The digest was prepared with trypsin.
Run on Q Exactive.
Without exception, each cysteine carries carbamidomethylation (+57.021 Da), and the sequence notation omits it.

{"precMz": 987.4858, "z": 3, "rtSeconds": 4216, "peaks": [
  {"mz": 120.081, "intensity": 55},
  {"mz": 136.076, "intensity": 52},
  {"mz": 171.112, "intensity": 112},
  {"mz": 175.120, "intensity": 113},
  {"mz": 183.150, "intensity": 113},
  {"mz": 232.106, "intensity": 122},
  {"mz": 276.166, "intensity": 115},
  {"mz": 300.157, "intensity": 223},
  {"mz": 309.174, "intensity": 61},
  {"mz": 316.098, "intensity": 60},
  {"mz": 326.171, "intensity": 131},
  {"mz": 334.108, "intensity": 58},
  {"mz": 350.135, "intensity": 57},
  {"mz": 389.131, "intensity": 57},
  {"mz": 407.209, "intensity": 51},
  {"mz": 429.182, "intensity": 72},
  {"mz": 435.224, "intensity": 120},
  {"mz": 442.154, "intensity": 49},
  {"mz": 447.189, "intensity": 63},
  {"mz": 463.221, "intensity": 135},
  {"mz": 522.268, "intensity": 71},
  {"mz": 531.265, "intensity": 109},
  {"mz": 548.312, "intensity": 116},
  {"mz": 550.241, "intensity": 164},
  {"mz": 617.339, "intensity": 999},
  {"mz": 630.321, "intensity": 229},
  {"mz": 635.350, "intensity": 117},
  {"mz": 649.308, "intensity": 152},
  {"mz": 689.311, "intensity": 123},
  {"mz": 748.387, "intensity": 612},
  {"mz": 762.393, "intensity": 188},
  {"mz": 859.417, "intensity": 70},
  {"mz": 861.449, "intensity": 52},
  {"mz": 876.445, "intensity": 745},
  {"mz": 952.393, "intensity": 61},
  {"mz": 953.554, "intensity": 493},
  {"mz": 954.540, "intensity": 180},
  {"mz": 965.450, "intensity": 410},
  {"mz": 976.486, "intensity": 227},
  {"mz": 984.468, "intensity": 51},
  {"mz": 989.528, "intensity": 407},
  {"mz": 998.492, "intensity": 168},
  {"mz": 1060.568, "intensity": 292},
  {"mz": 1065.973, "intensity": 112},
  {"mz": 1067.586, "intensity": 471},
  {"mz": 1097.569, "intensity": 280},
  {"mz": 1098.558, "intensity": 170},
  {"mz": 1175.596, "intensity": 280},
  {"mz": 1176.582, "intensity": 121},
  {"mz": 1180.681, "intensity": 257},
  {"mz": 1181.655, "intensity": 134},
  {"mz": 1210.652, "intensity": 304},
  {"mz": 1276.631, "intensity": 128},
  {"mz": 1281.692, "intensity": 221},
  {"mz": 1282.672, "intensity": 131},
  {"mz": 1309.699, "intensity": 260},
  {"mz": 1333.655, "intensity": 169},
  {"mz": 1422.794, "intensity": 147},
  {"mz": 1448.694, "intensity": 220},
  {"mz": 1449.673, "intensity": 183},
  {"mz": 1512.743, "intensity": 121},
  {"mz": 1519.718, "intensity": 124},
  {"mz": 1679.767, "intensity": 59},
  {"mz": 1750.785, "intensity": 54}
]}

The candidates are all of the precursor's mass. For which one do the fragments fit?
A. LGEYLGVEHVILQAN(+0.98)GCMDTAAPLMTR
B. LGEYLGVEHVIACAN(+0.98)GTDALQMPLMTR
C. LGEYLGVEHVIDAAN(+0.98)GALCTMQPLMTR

It is B, LGEYLGVEHVIACAN(+0.98)GTDALQMPLMTR. b and y ions matched: 13 for A, 25 for B and 14 for C.

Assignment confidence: 99%
Ions assigned: 617.339 (y5), 876.445 (y7), 748.387 (y6), 989.528 (y8), 1210.652 (b11), 1060.568 (y9), 1097.569 (b10), 1175.596 (y10), 630.321 (y11-NH3++), 300.157 (b3), 1281.692 (b12), 1448.694 (y13), 1333.655 (y12), 998.492 (b9), 463.221 (b4), 1276.631 (y11), 1519.718 (y14), 1512.743 (b14), 435.224 (a4), 276.166 (y2), 175.120 (y1), 171.112 (b2), 522.268 (y9-NH3++), 859.417 (y7-NH3), 309.174 (y5++), 1679.767 (y15), 350.135 (GEY internal), 389.131 (N(+0.98)GTD internal), 1750.785 (y16), 136.076 (imm Y), 861.449 (b8), 407.209 (y3)